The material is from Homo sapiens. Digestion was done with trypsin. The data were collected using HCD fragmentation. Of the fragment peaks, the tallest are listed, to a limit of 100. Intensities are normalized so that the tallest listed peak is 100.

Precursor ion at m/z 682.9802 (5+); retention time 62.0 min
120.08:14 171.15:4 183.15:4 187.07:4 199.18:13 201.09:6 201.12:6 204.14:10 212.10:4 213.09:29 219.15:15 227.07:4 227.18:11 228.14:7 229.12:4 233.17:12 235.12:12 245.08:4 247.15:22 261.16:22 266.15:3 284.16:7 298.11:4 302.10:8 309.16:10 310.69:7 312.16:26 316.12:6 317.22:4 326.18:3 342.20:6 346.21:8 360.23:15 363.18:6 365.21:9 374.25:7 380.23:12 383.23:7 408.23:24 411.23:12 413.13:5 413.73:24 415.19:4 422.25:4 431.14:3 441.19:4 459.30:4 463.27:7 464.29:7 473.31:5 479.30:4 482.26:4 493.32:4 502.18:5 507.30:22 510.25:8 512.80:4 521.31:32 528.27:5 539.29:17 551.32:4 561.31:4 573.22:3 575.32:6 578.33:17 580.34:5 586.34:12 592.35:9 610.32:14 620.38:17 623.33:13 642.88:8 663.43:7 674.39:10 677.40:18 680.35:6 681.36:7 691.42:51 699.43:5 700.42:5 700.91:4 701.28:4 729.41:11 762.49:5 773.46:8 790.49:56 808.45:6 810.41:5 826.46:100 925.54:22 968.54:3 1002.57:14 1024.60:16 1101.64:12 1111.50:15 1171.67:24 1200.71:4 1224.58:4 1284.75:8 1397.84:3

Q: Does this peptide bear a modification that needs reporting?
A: The answer is no.

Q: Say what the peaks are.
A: y2 204.14, y3 317.22, y5 592.35, y6 729.41, y6(2+) 365.21, y7 826.46, y7(2+) 413.73, y8(2+) 463.27, y9 1024.60, y9(2+) 512.80, y9(3+) 342.20, y10 1171.67, y10(2+) 586.34, y11 1284.75, y11(2+) 642.88, y12 1397.84, y12(2+) 699.43, b4 422.25, b5 521.31, b6 620.38, b7 691.42, b8 790.49, b10 1002.57, b11 1101.64, b12 1200.71, y5-NH3 575.32, b7-NH3 674.39, b8-NH3 773.46, a2 183.15, a5 493.32, a8 762.49, int(DA) 187.07, int(IL-CO) 199.18, int(AE) 201.09, int(DI-CO) 201.12, int(PN) 212.10, int(PD) 213.09, int(FV-CO) 219.15, int(ED-H2O) 227.07, int(IL) 227.18, int(VQ) 228.14, int(DI) 229.12, int(IF-CO) 233.17, int(PH) 235.12, int(ED) 245.08, int(FV) 247.15, int(IF) 261.16, int(AED-H2O) 298.11, int(DAD) 302.10, int(PPN) 309.16, int(VPD) 312.16, int(AED) 316.12, int(FVV) 346.21, int(IFV) 360.23, int(PHQ) 363.18, int(LIF) 374.25, int(PPNV) 408.23, int(VPDV) 411.23, int(DADI) 415.19, int(EDAD) 431.14, int(LIFV) 473.31, int(PPNVV) 507.30, int(PHQF) 510.25, int(PDVVQ) 539.29, int(PPNVVA) 578.33, int(PNVVAV) 580.34, int(PDVVQA) 610.32, int(PHQFI) 623.33, int(PHQFIG) 680.35, imm F 120.08

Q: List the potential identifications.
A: LPPNVVAVPDVVQAAEDADILIFVVPHQFIGK
Estimated confidence: 0.98
Alternatives: nothing close

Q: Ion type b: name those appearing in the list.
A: b4, b5, b6, b7, b8, b10, b11 and b12.

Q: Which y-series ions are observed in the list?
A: y2, y3, y5, y6, y7, y8, y9, y10, y11 and y12.

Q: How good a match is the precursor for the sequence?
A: The mass error is -0.1 ppm, as the calculated m/z is 682.9803.

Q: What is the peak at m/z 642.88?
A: m/z 642.88 is assigned as y11(2+), that is, the last 11 residues (IFVVPHQFIGK), charge 2+.